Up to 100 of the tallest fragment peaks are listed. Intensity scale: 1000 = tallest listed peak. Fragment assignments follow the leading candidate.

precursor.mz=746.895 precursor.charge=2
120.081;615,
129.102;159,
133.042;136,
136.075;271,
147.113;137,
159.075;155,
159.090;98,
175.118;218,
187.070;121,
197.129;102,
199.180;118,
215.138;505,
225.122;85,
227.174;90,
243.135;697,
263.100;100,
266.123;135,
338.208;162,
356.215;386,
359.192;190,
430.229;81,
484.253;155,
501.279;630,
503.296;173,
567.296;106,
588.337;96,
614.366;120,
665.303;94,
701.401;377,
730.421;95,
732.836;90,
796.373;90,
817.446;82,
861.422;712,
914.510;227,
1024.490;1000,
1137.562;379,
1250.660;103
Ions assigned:
175.118,y1
501.279,y4
614.366,y5
701.401,y6
861.422,y7
1024.490,y8
1137.562,y9
1250.660,y10
243.135,b2
356.215,b3
484.253,y4-NH3
225.122,b2-H2O
338.208,b3-H2O
215.138,a2
199.180,internal LL-CO
227.174,internal LL
133.042,immonium C(cam)
136.075,immonium Y
Sequence: ELLLYC(cam)SLPQTR
Conf.: secure, 99%
Modified residues: carbamidomethylation on C6
Formula: C66H109N17O20S
Matched intensity: 68%
Backbone bonds with an ion: 8 of 11
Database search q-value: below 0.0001
Protein's organism: Rattus norvegicus
Measured neutral mass: 1491.775 Da

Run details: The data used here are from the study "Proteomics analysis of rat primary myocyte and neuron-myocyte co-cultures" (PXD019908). The material is from Rattus norvegicus. Proteins were cut into peptides with trypsin. MS used: Q Exactive.